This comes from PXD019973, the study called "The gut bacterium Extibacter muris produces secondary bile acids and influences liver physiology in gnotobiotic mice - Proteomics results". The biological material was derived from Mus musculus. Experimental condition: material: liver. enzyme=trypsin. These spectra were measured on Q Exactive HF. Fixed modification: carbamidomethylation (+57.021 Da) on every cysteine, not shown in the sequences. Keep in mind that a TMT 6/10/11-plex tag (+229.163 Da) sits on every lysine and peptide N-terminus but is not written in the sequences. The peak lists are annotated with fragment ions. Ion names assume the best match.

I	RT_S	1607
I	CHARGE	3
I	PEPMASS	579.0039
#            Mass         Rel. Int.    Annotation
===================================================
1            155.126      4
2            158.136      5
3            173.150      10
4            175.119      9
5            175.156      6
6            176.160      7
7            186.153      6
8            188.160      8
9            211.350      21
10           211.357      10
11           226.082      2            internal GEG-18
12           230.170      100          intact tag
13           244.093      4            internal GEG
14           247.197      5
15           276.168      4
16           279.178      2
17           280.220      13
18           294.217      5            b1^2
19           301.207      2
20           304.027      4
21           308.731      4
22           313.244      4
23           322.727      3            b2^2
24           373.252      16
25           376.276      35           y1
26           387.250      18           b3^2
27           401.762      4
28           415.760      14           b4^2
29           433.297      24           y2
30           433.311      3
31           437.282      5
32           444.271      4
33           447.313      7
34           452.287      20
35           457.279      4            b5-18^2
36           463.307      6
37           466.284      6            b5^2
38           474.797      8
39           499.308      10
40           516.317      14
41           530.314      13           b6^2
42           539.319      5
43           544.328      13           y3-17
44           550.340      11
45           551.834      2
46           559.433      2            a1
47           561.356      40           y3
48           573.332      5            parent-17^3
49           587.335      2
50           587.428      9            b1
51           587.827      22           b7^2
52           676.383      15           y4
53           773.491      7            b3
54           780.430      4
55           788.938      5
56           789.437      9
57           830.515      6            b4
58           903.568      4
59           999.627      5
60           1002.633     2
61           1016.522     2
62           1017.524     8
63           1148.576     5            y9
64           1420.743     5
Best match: KGEGTQN[Deamidated]QGK, very strong, 99%
Chemical formula: C65[13C]12H130N17[15N]3O24
Precursor mass error: +1.0 ppm
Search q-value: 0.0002
From protein: Ribosome-binding protein 1 (Rrbp1, Q99PL5)
Taxon: Mus musculus
Precursor neutral mass: 1733.990 Da
Order taken from the database: none